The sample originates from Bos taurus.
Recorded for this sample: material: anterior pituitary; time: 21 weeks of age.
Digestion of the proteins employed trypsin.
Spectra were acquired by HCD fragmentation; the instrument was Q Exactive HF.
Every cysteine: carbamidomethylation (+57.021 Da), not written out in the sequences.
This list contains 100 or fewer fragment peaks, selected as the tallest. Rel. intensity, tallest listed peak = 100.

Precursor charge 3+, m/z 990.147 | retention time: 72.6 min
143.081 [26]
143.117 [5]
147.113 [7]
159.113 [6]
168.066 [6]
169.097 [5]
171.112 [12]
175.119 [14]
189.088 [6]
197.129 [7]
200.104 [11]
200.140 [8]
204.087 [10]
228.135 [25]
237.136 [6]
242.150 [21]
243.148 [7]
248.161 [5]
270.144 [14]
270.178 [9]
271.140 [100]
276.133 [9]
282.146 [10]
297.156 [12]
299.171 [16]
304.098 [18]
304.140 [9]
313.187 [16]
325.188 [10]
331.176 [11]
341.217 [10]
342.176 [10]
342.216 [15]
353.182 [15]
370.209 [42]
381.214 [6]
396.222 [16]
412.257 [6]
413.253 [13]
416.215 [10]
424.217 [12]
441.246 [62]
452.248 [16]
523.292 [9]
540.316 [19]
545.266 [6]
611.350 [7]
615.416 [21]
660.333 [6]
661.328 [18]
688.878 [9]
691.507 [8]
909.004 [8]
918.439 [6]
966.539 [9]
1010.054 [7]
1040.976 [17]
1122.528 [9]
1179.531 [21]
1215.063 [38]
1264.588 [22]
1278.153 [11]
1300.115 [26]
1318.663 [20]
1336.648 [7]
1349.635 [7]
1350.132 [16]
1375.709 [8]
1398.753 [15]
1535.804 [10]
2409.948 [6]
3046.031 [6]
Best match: AAQVAVANYNMGSNSDYYYRDITILR
How sure: 0.90
Modified residues: none; Molecular formula: C130H198N36O42S; Share of listed intensity explained: 61%; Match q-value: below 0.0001; Taxon: Bos taurus; Observed mass: 2967.419 Da
Identified fragments: b2 (143.081), internal VA-CO (143.117), internal VA (171.112), y1 (175.119), internal AQ (200.104), internal QV-CO (200.140), internal QV (228.135), internal AVA (242.150), a3 (243.148), b3 (271.140), internal AQV (299.171), internal VAVA (341.217), a4 (342.216), b4-NH3 (353.182), b4 (370.209), a5 (413.253), b5-NH3 (424.217), b5 (441.246), b6-NH3 (523.292), b6 (540.316), b7 (611.350), y5 (615.416), y15++ (918.439), y17++ (1040.976), y18++ (1122.528), y19++ (1179.531), y20++ (1215.063), y21++ (1264.588), y22++ (1300.115), y23++ (1349.635), y23++ M+1 (1350.132)